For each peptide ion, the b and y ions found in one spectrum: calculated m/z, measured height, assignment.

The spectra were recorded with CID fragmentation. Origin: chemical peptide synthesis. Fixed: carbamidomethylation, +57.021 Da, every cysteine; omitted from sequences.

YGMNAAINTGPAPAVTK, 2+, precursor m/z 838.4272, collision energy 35
248.160 3 y2
347.229 6 y3
352.133 2 b3
418.266 2 y4
421.243 2 y9^2+
466.175 4 b4
515.319 44 y5
537.213 11 b5
586.356 5 y6
608.250 12 b6
662.865 3 y14^2+
683.409 26 y7
721.334 26 b7
728.385 3 y15^2+
740.430 49 y8
936.424 10 b9
955.521 100 y10
993.446 6 b10
1068.605 51 y11
1139.642 45 y12
1161.536 16 b12
1210.679 13 y13
1324.722 4 y14
1329.626 9 b14
1428.694 14 b15
1512.784 2 y16
1529.742 5 b16

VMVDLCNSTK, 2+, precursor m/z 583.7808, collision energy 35
231.116 27 b2
248.160 1 y2
330.185 7 b3
335.193 3 y3
445.212 6 b4
449.235 5 y4
468.726 17 y8^2+
534.247 6 y9^2+
558.296 9 b5
609.266 19 y5
718.326 3 b6
722.350 13 y6
832.369 2 b7
837.377 46 y7
919.401 4 b8
936.445 100 y8
1020.449 2 b9
1067.486 3 y9

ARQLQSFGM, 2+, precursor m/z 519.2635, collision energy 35
150.058 7 y1
207.080 44 y2
228.146 4 b2
235.148 11 b4^2+
342.693 1 b6^2+
354.148 19 y3
356.204 5 b3
416.227 11 b7^2+
441.180 60 y4
444.738 48 b8^2+
469.288 31 b4
483.745 2 y8^2+
569.239 18 y5
597.347 100 b5
682.323 4 y6
684.379 28 b6
810.381 7 y7
831.447 79 b7
888.469 40 b8

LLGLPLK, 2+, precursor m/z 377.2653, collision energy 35
227.175 35 b2
357.250 3 y3
397.281 1 b4
527.355 100 y5
640.439 7 y6

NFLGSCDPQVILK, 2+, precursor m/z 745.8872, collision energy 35
260.197 11 y2
262.119 12 b2
373.281 17 y3
375.203 34 b3
432.224 6 b4
472.349 3 y4
519.256 5 b5
530.279 2 y9^2+
558.790 2 y10^2+
615.332 76 y11^2+
679.287 3 b6
688.866 9 y12^2+
697.461 23 y6
794.314 11 b7
812.488 18 y7
972.518 27 y8
1019.425 2 b9
1059.550 29 y9
1116.572 100 y10
1118.494 22 b10
1229.656 24 y11
1231.578 23 b11
1344.662 12 b12

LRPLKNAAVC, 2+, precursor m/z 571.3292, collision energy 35
179.048 22 y1
270.192 91 b2
278.117 37 y2
304.716 5 b5^2+
397.256 3 b7^2+
420.191 2 y4
432.774 21 b8^2+
436.737 2 y8^2+
480.329 52 b4
482.309 100 b9^2+
514.787 4 y9^2+
534.234 8 y5
608.424 41 b5
662.329 2 y6
722.467 11 b6
793.504 20 b7
864.541 59 b8
872.466 41 y8
963.610 59 b9

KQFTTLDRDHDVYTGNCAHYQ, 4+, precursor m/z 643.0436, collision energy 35
310.140 7 y2
339.637 3 y5^2+
396.658 8 y6^2+
417.721 1 b7^2+
425.169 8 y7^2+
447.199 13 y3
453.221 56 b11^3+
475.693 31 y8^2+
486.244 78 b12^3+
518.236 21 y4
540.599 24 b13^3+
553.285 4 b9^2+
557.225 32 y9^2+
574.281 47 b14^3+
579.246 6 y14^3+
593.288 33 b15^3+
606.325 3 b5
606.759 19 y10^2+
617.589 6 y15^3+
621.815 16 b10^2+
631.303 18 b16^3+
655.283 6 y16^3+
664.272 3 y11^2+
678.266 24 y5
679.328 33 b11^2+
684.646 36 b17^3+
708.325 6 b18^3+
722.648 2 y18^3+
728.863 100 b12^2+
732.802 2 y12^2+
754.012 17 b19^3+
771.671 4 y19^3+
792.309 24 y6
808.366 61 b20^3+
810.394 76 b13^2+
814.357 39 y20^3+
834.436 6 b7
849.331 48 y7
860.918 18 b14^2+
868.366 1 y14^2+
889.429 14 b15^2+
946.450 8 b16^2+
950.378 30 y8
1061.984 1 b18^2+
1113.442 14 y9